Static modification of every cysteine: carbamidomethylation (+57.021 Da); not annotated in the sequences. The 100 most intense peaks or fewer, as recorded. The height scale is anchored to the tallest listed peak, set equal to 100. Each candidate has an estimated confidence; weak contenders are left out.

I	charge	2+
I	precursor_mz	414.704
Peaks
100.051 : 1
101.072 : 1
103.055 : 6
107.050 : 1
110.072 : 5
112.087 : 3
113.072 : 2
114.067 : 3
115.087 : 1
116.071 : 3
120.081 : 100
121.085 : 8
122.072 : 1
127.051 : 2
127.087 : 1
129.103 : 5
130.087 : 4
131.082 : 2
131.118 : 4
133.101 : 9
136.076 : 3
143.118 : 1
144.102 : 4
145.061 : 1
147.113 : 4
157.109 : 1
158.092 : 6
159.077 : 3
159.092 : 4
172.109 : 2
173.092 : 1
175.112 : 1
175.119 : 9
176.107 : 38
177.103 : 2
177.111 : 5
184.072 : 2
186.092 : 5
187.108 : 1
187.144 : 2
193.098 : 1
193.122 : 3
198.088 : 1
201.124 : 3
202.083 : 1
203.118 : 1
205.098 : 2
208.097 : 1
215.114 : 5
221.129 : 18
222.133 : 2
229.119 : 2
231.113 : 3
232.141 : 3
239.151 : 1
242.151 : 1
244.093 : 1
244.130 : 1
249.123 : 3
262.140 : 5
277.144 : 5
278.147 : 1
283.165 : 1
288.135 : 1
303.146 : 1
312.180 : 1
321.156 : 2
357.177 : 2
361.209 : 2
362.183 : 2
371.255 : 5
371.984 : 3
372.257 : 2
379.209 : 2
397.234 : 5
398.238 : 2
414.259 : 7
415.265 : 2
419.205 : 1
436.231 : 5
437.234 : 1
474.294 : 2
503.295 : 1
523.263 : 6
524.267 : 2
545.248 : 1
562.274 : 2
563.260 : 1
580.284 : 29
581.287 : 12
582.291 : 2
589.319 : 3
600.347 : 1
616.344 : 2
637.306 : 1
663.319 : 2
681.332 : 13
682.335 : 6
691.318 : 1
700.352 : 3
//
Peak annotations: 175.119 = y1 +R, 232.141 = y2 +G, 379.209 = y3 +F, 436.231 = y4 +G, 523.263 = y5 +S, 580.284 = y6 +G, 681.332 = y7 +T, 249.123 = b2 +FT, 157.109 = y1-H2O, 158.092 = y1-NH3, 215.114 = y2-NH3, 362.183 = y3-NH3, 419.205 = y4-NH3, 562.274 = y6-H2O, 563.260 = y6-NH3, 663.319 = y7-H2O, 231.113 = b2-H2O, 288.135 = b3-H2O, 221.129 = a2, 127.051 = GS-H2O internal, 131.082 = TG-CO internal, 145.061 = GS internal, 159.077 = TG internal, 177.103 = GF-CO internal, 184.072 = GSG-H2O internal, 202.083 = GSG internal, 205.098 = GF internal, 112.087 = immonium R-NH3, 120.081 = immonium F, 121.085 = immonium F M+1, 222.133 = a2 M+1, 437.234 = y4 M+1, 524.267 = y5 M+1, 581.287 = y6 M+1, 582.291 = y6 M+2, 682.335 = y7 M+1
Peptide: FTGSGFGR - confident, 99%
Mods: none; Chemical formula: C37H53N11O11; Calculated mass: 827.3926 Da; Intensity explained: 57%; Cleavages seen: 7 of 7; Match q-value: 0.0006; Neutral mass: 827.393 Da

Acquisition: Biological source: Rattus norvegicus. enzyme=trypsin.